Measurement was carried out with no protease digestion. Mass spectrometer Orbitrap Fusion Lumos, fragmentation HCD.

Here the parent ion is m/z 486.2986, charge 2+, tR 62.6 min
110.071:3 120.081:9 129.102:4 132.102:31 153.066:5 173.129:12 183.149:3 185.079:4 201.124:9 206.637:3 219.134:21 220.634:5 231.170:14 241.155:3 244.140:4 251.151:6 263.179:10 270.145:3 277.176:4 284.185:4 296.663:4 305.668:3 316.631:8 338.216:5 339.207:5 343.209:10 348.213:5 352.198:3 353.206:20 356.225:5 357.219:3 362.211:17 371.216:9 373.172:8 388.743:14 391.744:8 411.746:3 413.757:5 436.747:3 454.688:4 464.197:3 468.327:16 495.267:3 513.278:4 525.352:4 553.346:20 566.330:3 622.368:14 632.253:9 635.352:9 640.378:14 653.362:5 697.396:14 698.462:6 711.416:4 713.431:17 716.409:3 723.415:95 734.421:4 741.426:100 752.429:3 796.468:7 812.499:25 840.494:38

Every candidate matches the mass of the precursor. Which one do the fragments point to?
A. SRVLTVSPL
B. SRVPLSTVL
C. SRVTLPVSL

SRVPLSTVL, labeled B.

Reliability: 99%
Interpreted peaks:
132.10 → y1
173.13 → int(LS-CO)
201.12 → int(LS)
220.63 → b4 2+
231.17 → y2
244.14 → b2
277.18 → b5 2+
343.21 → b3
362.21 → b7-H2O 2+
371.22 → b7 2+
411.75 → b8-H2O 2+
525.35 → a5
553.35 → b5
622.37 → b6-H2O
640.38 → b6
713.43 → a7
723.42 → b7-H2O
741.43 → b7
812.50 → a8
840.49 → b8